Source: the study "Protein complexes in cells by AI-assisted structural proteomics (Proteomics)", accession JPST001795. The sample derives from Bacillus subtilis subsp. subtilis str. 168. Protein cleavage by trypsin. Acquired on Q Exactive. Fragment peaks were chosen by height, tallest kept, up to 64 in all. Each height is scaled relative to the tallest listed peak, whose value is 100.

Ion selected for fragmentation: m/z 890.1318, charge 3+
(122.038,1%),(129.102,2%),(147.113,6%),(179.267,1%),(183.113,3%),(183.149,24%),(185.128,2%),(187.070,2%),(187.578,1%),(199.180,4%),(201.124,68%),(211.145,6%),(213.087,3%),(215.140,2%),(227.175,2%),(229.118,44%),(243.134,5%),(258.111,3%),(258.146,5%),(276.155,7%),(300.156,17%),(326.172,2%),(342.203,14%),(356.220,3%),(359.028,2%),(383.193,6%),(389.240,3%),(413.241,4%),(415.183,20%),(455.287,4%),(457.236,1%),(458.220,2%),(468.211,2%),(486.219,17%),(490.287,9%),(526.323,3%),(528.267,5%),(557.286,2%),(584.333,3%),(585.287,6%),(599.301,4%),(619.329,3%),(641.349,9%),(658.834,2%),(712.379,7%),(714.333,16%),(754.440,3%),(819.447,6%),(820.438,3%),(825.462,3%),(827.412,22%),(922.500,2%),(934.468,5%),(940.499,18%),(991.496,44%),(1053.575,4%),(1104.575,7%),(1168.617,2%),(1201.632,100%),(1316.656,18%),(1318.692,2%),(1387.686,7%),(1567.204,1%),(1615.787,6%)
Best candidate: DIADAVELLIDLADPIGDSLETIEK (0.99)
Formula: C117H194N26O44 | Calculated monoisotopic mass: 2667.3742 Da | Precursor mass error: -0.2 ppm | Explained intensity: 90% | Backbone bonds with an ion: 22 of 24 | From protein: Gamma-glutamyl phosphate reductase (proA, P39821) | Precursor neutral mass: 2667.374 Da | Order taken from the database: D1-I2, S19-L20
Explained peaks: 129.10 [y1-H2O], 147.11 [y1], 183.15 [int. PI-CO], 185.13 [int. IA], 187.07 [int. AD], 199.18 [int. LL-CO], 201.12 [a2], 211.15 [int. PI], 213.09 [int. DP], 215.14 [int. TI], 227.18 [int. LL], 229.12 [b2], 243.13 [int. EL], 258.15 [y2-H2O], 276.16 [y2], 300.16 [b3], 326.17 [int. DPI], 342.20 [int. VEL], 356.22 [int. ELL], 383.19 [int. DPIG], 389.24 [y3], 413.24 [int. AVEL], 415.18 [b4], 455.29 [int. VELL], 468.21 [b5-H2O], 486.22 [b5], 490.29 [y4], 585.29 [b6], 619.33 [y5], 658.83 [y12²⁺], 714.33 [b7], 819.45 [y7], 827.41 [b8], 922.50 [b9-H2O], 934.47 [y8], 940.50 [b9], 991.50 [y9], 1053.58 [b10], 1104.58 [y10], 1168.62 [b11], 1201.63 [y11], 1316.66 [y12], 1387.69 [y13], 1615.79 [y15]